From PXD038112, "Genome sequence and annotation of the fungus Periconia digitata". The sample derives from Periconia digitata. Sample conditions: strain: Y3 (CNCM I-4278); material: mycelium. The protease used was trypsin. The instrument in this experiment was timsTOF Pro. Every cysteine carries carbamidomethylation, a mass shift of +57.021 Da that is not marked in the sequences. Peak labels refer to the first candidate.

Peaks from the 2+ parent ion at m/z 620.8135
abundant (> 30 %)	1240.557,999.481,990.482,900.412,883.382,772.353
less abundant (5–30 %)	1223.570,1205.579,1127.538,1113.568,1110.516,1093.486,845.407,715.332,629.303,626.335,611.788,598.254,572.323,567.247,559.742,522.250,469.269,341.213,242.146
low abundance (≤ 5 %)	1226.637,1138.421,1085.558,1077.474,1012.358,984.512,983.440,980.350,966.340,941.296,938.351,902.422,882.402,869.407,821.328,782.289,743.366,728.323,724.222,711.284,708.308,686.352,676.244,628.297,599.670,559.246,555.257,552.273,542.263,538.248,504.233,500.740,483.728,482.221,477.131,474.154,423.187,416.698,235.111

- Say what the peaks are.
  {"242.146": "b2", "341.213": "b3", "469.269": "b4", "555.257": "y11-H2O++", "628.297": "y6", "715.332": "y7", "772.353": "y8", "882.402": "y9-H2O", "883.382": "y9-NH3", "900.412": "y9", "984.512": "b10", "999.481": "y10", "1085.558": "b11", "1110.516": "y11-NH3", "1127.538": "y11"}

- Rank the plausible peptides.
  IQVQGSSANVTH - very high, 99%

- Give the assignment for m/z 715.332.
  Peak m/z 715.332 -> y7: the last 7 residues (SSANVTH), charge 1+.